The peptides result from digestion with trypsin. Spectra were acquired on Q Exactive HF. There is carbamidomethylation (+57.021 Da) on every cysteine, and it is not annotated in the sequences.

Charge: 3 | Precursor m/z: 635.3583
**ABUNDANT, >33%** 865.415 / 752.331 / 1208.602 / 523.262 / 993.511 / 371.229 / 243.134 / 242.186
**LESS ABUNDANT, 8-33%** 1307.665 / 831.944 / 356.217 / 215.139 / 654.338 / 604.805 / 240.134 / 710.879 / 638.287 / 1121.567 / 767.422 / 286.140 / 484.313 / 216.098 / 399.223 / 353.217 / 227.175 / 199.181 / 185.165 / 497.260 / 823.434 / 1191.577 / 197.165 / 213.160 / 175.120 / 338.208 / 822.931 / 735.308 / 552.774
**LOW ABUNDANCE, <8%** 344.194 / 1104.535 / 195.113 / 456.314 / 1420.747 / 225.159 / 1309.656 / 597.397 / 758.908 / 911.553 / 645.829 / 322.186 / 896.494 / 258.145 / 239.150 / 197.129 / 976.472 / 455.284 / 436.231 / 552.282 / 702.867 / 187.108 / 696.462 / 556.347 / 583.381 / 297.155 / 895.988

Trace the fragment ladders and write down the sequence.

The 3+ precursor at m/z 635.3583 corresponds to a neutral mass of 1903.053 Da.

The y series is read from the C-terminus and starts from water plus a proton (19.018):
y1 175.120: +156.102 = R
y2 322.186: +147.066 = F
y3 436.231: +114.045 = N
y4 523.262: +87.031 = S
y5 638.287: +115.025 = D
y6 752.331: +114.044 = N
y7 865.415: +113.084 = L/I
y8 993.511: +128.096 = K
y9 1121.567: +128.056 = Q
y10 1208.602: +87.035 = S
y11 1307.665: +99.063 = V
y12 1420.747: +113.082 = L/I
MH+ - last y ion: 483.31 = residues not identified by this step

b ladder, starting at 1.007 for a proton, read from the N-terminus:
b2 242.186: +241.179 = a mass that would fit K + L/I
b3 371.229: +129.043 = E
b4 484.313: +113.084 = L/I
b5 597.397: +113.084 = L/I
b6 696.462: +99.065 = V
b8 911.553: +215.091 = a mass that would fit N + T, or Q + S

Reading, N- to C-terminus: {241.179}ELLVSQKLNDSNFR (unresolved stretches are given as masses). Read L as L or I.

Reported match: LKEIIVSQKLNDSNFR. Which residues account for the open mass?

241.179 Da is LK, whose residues add up to 241.179.
Whole peptide: calculated 1903.053 Da, measured 1903.053.

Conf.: very high, 99%
Peak assignments:
- 175.120: y1 +R
- 322.186: y2 +F
- 436.231: y3 +N
- 523.262: y4 +S
- 638.287: y5 +D
- 752.331: y6 +N
- 865.415: y7 +L
- 993.511: y8 +K
- 497.260: y8++
- 1121.567: y9 +Q
- 1208.602: y10 +S
- 604.805: y10++
- 1307.665: y11 +V
- 654.338: y11++
- 1420.747: y12 +I
- 710.879: y12++
- 767.422: y13++ +I
- 831.944: y14++ +E
- 895.988: y15++ +K
- 242.186: b2 +LK
- 371.229: b3 +E
- 484.313: b4 +I
- 597.397: b5 +I
- 696.462: b6 +V
- 911.553: b8 +SQ
- 735.308: y6-NH3
- 1104.535: y9-NH3
- 552.282: y9-H2O++
- 552.774: y9-NH3++
- 1191.577: y10-NH3
- 645.829: y11-NH3++
- 758.908: y13-NH3++
- 822.931: y14-H2O++
- 823.434: y14-NH3++
- 225.159: b2-NH3
- 353.217: b3-H2O
- 185.165: int IV-CO
- 187.108: int VS
- 199.181: int II-CO
- 213.160: int IV
- 215.139: int EI-CO
- 216.098: int SQ
- 227.175: int II
- 240.134: int KE-H2O
- 243.134: int EI
- 258.145: int KE
- 338.208: int EII-H2O
- 344.194: int SQK
- 356.217: int EII
- 455.284: int EIIV
- 896.494: y15++ isotope